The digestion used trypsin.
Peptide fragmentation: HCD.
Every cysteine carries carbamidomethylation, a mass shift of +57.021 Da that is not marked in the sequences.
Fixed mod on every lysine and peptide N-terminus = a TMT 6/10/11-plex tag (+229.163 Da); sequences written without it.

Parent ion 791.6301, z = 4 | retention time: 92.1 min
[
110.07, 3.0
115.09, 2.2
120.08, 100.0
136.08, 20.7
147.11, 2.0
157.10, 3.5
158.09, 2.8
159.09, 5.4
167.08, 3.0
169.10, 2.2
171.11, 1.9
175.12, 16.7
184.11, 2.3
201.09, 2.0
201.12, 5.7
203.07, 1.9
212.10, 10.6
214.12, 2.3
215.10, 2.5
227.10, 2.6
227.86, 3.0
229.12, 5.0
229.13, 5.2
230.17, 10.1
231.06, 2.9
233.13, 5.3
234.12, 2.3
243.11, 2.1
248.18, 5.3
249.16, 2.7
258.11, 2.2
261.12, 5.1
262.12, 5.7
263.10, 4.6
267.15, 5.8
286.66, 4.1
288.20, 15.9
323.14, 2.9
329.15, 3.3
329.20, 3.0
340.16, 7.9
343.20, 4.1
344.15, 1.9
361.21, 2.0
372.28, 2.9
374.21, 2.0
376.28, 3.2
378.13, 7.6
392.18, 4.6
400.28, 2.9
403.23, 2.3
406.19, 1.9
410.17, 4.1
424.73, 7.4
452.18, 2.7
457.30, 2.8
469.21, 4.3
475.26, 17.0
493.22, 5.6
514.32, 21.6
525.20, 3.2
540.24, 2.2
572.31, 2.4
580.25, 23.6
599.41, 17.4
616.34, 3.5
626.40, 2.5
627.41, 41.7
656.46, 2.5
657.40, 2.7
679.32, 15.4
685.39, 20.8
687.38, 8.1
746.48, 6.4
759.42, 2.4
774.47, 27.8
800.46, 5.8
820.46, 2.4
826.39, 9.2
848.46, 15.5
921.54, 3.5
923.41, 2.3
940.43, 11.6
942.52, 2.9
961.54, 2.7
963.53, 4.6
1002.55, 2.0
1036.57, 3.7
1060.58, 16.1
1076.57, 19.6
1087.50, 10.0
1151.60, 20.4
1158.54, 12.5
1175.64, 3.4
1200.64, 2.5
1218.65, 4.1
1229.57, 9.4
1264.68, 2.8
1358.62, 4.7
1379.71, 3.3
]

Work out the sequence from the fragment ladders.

The precursor ion (m/z 791.6301, charge 4+) has a neutral mass of 3162.491 Da.

y ladder from the C-terminus, baseline water + proton = 19.018:
y1 175.12: +156.10 = R
y3 406.19: +231.07 = a gap that may be A + C(+57.02) (this step gives no order)
y4 493.22: +87.03 = S
y5 580.25: +87.03 = S
y6 679.32: +99.07 = V
y7 826.39: +147.07 = F
y8 940.43: +114.04 = N
y9 1087.50: +147.07 = F
y10 1158.54: +71.04 = A
y11 1229.57: +71.03 = A
y12 1358.62: +129.05 = E
The gap from the last y ion to the whole peptide (MH+) is 1804.88, which corresponds to an open gap

b ladder, read from the N-terminal end, beginning with a proton (1.007):
b2 400.28: +399.27 = a gap that may be A + V, or G + L/I, after taking off the terminal +229.16 (this step gives no order)
b3 457.30: +57.02 = G
b4 514.32: +57.02 = G
b5 627.41: +113.09 = L/I
b6 774.47: +147.06 = F
b7 921.54: +147.07 = F
b8 1036.57: +115.03 = D
b9 1151.60: +115.03 = D
b10 1264.68: +113.08 = L/I
b11 1379.71: +115.03 = D

The complement of y 1358.62 lies 426.18 from b 1379.71: an open gap

Putting the steps together: [399.27 Da]GGLFFDDLD[426.18 Da]EAAFNFVSS[231.07 Da]R. This is not a full sequence. L is written for L/I.

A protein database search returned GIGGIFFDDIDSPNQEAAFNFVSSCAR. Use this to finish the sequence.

399.27 = (tmt)-GI (calculated 399.268)
426.18 = SPNQ (calculated 426.186)
231.07 = C(cam)A (calculated 231.068)
Its calculated mass is 3162.492 Da, and the precursor gives 3162.491.

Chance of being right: 0.99
Peak assignments:
* 120.08 = F immonium
* 158.09 = y1-NH3
* 171.11 = IG internal
* 175.12 = y1
* 184.11 = PN-CO internal
* 201.09 = EA internal
* 201.12 = DI-CO internal
* 203.07 = DS internal
* 212.10 = PN internal
* 229.12 = DI internal
* 229.13 = y2-NH3
* 230.17 = intact tag
* 231.06 = DD internal
* 234.12 = FN-CO internal
* 243.11 = NQ internal
* 258.11 = QE internal
* 262.12 = FN internal
* 263.10 = FD internal
* 329.15 = QEA internal
* 340.16 = y6++
* 344.15 = DDI internal
* 372.28 = a2
* 378.13 = FDD internal
* 400.28 = b2
* 406.19 = y3
* 410.17 = FFD internal
* 457.30 = b3
* 469.21 = PNQE internal
* 493.22 = y4
* 514.32 = b4
* 525.20 = FFDD internal
* 540.24 = PNQEA internal
* 580.25 = y5
* 599.41 = a5
* 627.41 = b5
* 679.32 = y6
* 746.48 = a6
* 774.47 = b6
* 826.39 = y7
* 921.54 = b7
* 923.41 = y8-NH3
* 940.43 = y8
* 1036.57 = b8
* 1087.50 = y9
* 1151.60 = b9
* 1158.54 = y10
* 1229.57 = y11
* 1264.68 = b10
* 1358.62 = y12
* 1379.71 = b11